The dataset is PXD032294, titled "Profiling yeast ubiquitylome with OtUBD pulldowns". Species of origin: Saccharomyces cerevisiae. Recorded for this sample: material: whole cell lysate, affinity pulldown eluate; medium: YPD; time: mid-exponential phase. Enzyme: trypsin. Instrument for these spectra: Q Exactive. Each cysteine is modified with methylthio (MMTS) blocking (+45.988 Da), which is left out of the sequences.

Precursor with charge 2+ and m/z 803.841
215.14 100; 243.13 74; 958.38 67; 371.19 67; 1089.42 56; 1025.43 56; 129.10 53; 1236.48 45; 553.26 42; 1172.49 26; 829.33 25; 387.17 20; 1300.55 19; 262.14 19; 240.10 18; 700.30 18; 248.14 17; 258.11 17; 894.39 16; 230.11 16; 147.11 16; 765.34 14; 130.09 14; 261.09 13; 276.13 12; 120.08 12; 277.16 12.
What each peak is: imm F (120.08) | y1-H2O+ (129.10) | y1-NH3+ (130.09) | y1+ (147.11) | a2+ (215.14) | int. EQ-CO (230.11) | int. EQ-H2O (240.10) | b2+ (243.13) | int. QF-CO (248.14) | int. EQ (258.11) | int. ME (261.09) | y2+ (262.14) | int. QF (276.13) | b3+ (371.19) | y4+ (553.26) | y5+ (700.30) | y6-CH4SO+ (765.34) | y6+ (829.33) | y7-CH4SO+ (894.39) | y7+ (958.38) | y8-CH4SO+ (1025.43) | y8+ (1089.42) | y9-CH4SO+ (1172.49) | y9+ (1236.48) | y10-CH4SO+ (1300.55)
Ranked matches:
1. IEQFMEEM(+15.99)YQDK: near certain, 99%
PTMs: oxidation on M8 | Formula: C69H103N15O25S2 | Monoisotopic mass: 1605.6691 Da | Intensity explained: 96% | Backbone bonds with an ion: 9 of 11 | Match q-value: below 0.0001 | Source protein: Squalene synthase ERG9 (ERG9, P29704) | Location: 373-384 | Organism: Saccharomyces cerevisiae | Observed mass: 1605.667 Da